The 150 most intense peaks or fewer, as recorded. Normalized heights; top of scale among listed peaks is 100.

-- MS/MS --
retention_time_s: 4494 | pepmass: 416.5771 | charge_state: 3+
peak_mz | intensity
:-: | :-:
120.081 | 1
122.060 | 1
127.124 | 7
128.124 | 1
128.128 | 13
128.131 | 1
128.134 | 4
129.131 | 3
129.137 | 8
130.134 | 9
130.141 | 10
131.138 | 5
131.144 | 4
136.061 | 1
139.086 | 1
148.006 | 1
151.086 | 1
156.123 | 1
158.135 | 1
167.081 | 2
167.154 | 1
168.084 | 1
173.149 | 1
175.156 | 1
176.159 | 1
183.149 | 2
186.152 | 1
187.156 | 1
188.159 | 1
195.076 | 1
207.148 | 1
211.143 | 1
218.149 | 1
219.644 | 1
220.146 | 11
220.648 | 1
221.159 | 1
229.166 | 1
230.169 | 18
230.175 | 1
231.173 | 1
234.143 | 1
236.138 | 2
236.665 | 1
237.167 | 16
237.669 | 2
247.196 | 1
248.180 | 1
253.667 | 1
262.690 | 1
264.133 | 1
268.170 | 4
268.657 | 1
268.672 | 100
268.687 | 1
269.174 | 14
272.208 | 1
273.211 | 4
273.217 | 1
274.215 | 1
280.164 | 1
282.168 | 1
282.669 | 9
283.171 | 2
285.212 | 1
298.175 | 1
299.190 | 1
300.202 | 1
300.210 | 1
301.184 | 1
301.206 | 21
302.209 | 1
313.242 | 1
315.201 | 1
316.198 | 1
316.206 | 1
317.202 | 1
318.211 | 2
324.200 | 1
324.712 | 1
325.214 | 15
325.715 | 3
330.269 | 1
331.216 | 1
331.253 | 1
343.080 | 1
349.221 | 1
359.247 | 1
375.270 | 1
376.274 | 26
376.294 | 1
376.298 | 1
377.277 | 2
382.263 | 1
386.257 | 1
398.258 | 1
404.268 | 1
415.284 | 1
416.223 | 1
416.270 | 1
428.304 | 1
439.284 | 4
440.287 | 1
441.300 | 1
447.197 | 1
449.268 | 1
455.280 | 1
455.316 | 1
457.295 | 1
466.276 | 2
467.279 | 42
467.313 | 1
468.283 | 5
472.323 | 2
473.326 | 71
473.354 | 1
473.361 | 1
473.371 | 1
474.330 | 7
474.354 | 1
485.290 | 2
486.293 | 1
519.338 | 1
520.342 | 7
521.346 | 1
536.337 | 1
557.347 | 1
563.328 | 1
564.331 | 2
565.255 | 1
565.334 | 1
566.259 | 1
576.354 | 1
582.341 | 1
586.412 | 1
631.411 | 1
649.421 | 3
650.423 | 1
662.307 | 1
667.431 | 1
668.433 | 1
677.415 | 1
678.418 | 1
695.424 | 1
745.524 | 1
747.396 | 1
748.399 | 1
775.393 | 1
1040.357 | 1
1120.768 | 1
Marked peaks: {"376.27": "y1 +K[TMT6plex]", "473.33": "y2 +P", "237.17": "y2^2+", "586.41": "y3 +L", "301.21": "b1 +[TMT6plex]-A", "398.26": "b2 +P", "565.26": "b3 +S[Phospho]", "662.31": "b4 +P", "775.39": "b5 +L", "359.25": "y1-NH3", "455.32": "y2-H2O", "467.28": "b3-H3PO4", "564.33": "b4-H3PO4", "677.42": "b5-H3PO4", "273.21": "a1", "747.40": "a5", "183.15": "int(PL-CO)", "211.14": "int(PL)", "230.17": "cleaved tag", "127.12": "reporter", "128.12": "reporter", "128.13": "reporter", "128.13": "reporter", "128.13": "reporter", "129.13": "reporter", "129.14": "reporter", "130.13": "reporter", "130.14": "reporter", "131.14": "reporter", "131.14": "reporter", "231.17": "cleaved tag isotope", "237.67": "y2^2+ isotope", "274.22": "a1 isotope", "302.21": "b1 isotope", "377.28": "y1 isotope", "468.28": "b3-H3PO4 isotope", "565.33": "b4-H3PO4 isotope", "566.26": "b3 isotope", "678.42": "b5-H3PO4 isotope", "748.40": "a5 isotope"}
ID: [TMT6plex]-APS[Phospho]PLPK[TMT6plex]
Confidence: high
PTMs: a TMT 6/10/11-plex tag on the N-terminus, phosphorylation on S3 and a TMT 6/10/11-plex tag on K7 | Chemical formula: C49[13C]8H97N10[15N]2O16P | Error: +0.2 ppm | Cleavages seen: 6 of 6 | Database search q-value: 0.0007 | Source protein: Ubiquitin-associated domain-containing protein 1 (UBAC1, Q9BSL1) | Protein positions: 96-102 | Taxon: Homo sapiens

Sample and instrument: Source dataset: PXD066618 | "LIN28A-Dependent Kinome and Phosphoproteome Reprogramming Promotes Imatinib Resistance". Species: Homo sapiens. The study compares the proteome and phosphoproteome of the K562 chronic myeloid leukemia cell line with an imatinib-resistant derivative (ImR), cultured with or without imatinib, to find mediators of tyrosine kinase inhibitor resistance. Further TMT plexes compare ImR cells with LIN28A shRNA knockdown against scrambled control, and K562 cells overexpressing LIN28A against empty vector. Each run is a high-pH fraction of one multiplexed TMT-11plex pool, so conditions are mixed within each run. The sample: material: cells; medium: IMDM with GlutaMAX and 10% fetal bovine serum; extract: pSer/pThr phosphopeptides (Ti4+-IMAC). Enzyme: trypsin. Spectra were acquired by HCD fragmentation; the instrument was Q Exactive Plus.